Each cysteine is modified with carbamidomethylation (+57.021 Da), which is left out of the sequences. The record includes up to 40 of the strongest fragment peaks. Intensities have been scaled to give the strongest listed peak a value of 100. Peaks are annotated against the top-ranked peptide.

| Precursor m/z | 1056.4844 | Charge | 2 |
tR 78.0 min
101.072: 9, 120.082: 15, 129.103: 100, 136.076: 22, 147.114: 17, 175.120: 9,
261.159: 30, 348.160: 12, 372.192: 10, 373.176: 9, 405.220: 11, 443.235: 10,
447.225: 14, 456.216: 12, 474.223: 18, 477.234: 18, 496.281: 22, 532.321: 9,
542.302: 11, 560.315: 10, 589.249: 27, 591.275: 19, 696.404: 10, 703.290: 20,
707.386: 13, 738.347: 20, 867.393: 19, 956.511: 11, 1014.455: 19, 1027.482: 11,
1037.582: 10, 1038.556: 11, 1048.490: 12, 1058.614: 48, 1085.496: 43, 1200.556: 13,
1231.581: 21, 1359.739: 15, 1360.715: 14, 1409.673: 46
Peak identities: immonium F at 120.082, y1-H2O at 129.103, y1 at 147.114, y2 at 261.159, internal-AFE at 348.160, y3-H2O at 372.192, y3-NH3 at 373.176, b4-H2O at 456.216, b4 at 474.223, y4 at 477.234, b5 at 589.249, y5 at 591.275, b6 at 703.290, y6 at 738.347, y7 at 867.393, y8 at 1014.455, b9 at 1027.482, y9 at 1085.496, y12 at 1409.673
Possible identities:
1. DTKEDNPNIAFEFNSENK (confidence 0.99)
Formula: C90H134N24O35 | Monoisotopic mass: 2110.9443 Da | Matched intensity: 61% | Bond coverage: 11 of 17 | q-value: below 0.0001 | Protein match: Uncharacterized protein (CAALFM_C200400CA, A0A1D8PG37) | Residues: 34-51 | Observed mass: 2110.954 Da

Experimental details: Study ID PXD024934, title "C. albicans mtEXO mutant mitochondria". The sample is from Candida albicans. Recorded for this sample: material: isolated mitochondria; extract: FASP trypsin digest. Digestion of the proteins employed trypsin. Recorded with HCD fragmentation (instrument: LTQ Orbitrap Elite).